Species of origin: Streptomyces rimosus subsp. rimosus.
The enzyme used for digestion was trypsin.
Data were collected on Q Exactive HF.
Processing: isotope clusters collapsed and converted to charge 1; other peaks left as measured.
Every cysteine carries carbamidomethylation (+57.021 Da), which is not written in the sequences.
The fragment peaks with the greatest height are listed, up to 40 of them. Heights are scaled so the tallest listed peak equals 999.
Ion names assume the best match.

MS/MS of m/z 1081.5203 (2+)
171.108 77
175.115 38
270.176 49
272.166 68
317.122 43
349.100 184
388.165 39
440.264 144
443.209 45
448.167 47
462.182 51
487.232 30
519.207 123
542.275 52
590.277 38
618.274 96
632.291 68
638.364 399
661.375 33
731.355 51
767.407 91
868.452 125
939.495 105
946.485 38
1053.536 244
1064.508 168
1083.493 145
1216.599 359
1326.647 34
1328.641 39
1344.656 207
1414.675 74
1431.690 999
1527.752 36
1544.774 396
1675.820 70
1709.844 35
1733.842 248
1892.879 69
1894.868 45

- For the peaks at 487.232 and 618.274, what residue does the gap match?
  Gap 131.042: methionine (M), residue mass 131.040.

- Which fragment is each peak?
  349.100 CGM internal, 388.165 AVCG internal, 440.264 y4, 448.167 VCGM internal, 462.182 CGMI internal, 487.232 b5, 590.277 a6, 618.274 b6, 638.364 y6, 731.355 b7, 767.407 y7, 868.452 y8, 939.495 y9, 1053.536 y10, 1216.599 y11, 1326.647 y12-H2O, 1344.656 y12, 1414.675 y13-NH3, 1431.690 y13, 1527.752 y14-NH3, 1544.774 y14, 1675.820 y15, 1892.879 y17

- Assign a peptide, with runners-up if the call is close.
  {"VAVCGMISQYNATEPTPAPR": "99%"}

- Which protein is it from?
  NADP-dependent oxidoreductase YfmJ (yfmJ3, A0ABY3Z913), residues 246 to 265.

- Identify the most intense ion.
  m/z 1431.690 is labelled y13, which refers to the last 13 residues (SQYNATEPTPAPR), charge 1+.